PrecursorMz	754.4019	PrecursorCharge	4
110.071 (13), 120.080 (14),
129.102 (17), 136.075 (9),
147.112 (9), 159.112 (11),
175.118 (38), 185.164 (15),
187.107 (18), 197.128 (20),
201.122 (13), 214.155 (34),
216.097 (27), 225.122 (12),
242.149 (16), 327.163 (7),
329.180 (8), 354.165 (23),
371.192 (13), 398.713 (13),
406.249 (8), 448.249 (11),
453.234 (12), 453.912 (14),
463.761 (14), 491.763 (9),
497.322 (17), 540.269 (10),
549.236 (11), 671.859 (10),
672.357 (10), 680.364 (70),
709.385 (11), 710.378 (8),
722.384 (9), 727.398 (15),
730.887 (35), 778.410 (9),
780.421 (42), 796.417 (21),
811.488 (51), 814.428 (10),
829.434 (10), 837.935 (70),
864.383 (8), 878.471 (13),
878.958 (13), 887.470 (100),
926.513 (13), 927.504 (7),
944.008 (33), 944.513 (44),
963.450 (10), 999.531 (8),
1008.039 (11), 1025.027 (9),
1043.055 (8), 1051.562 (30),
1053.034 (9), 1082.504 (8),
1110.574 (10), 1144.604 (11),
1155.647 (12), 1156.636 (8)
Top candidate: QIEVSGISVSQIVDVTPQAHN[Deamidated]GTRPPKR (98%)
Chemical formula: C129H216N40O43 | Theoretical neutral mass: 3013.5945 Da | Mass error: -5.3 ppm | Explained intensity: 80% | Cleavages seen: 17 of 27 | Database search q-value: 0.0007 | Order not shown by the fragments: V4-I7, P17-H20, G22-R24, P25-K27
Annotation:
| m/z | ion |
|---|---|
| 175.118 | y1 |
| 497.322 | y4 |
| 811.488 | y7 |
| 406.249 | y7(2+) |
| 926.513 | y8 |
| 463.761 | y8(2+) |
| 680.364 | y12(2+) |
| 453.912 | y12(3+) |
| 730.887 | y13(2+) |
| 780.421 | y14(2+) |
| 837.935 | y15(2+) |
| 887.470 | y16(2+) |
| 944.008 | y17(2+) |
| 1008.039 | y18(2+) |
| 672.357 | y18(3+) |
| 1051.562 | y19(2+) |
| 1144.604 | y21(2+) |
| 722.384 | y27(4+) |
| 242.149 | b2 |
| 371.192 | b3 |
| 727.398 | b7 |
| 814.428 | b8 |
| 878.471 | y16-H2O(2+) |
| 878.958 | y16-NH3(2+) |
| 999.531 | y18-NH3(2+) |
| 225.122 | b2-NH3 |
| 354.165 | b3-NH3 |
| 453.234 | b4-NH3 |
| 540.269 | b5-NH3 |
| 709.385 | b7-H2O |
| 796.417 | b8-H2O |
| 1110.574 | b11-H2O |
| 214.155 | a2 |
| 159.112 | internal VS-CO |
| 187.107 | internal VS |
| 201.122 | internal IS |
| 216.097 | internal SQ |
| 327.163 | internal TPQ |
| 329.180 | internal SQI |
| 549.236 | internal PQAHN[Deamidated] |
| 110.071 | immonium H |
| 944.513 | y17(2+) M+1 |

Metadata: The protein sample was treated with trypsin for digestion. Tandem mass spectra were obtained on Orbitrap Exploris 480 by means of HCD fragmentation.